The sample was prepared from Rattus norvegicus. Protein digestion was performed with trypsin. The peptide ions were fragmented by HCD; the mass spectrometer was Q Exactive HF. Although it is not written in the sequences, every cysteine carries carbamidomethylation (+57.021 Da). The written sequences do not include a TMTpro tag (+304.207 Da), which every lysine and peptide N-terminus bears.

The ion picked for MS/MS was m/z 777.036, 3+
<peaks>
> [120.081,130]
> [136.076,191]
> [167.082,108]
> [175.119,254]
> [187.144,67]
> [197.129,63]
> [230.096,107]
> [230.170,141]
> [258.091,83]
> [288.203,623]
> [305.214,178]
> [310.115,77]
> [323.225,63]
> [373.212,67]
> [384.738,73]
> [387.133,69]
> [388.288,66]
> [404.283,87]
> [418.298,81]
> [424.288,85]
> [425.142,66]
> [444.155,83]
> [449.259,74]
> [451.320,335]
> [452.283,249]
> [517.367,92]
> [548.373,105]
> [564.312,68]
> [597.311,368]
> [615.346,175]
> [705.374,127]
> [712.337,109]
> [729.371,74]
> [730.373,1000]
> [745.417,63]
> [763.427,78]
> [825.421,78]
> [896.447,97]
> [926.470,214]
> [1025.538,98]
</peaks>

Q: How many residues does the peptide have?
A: Number of residues: 17.

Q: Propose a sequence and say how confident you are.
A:
#1 FYDPCEGMVTLDGHDIR: secure, 99%

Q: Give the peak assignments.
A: 120.08 immonium F, 136.08 immonium Y, 175.12 y1, 230.10 internal PC-CO, 258.09 internal PC, 288.20 y2, 305.21 intact tag, 310.12 internal DGH, 387.13 internal PCE, 424.29 a1, 425.14 internal DGHD, 444.16 internal PCEG, 452.28 b1, 597.31 y5, 615.35 b2, 712.34 y6, 730.37 b3, 825.42 y7, 926.47 y8, 1025.54 y9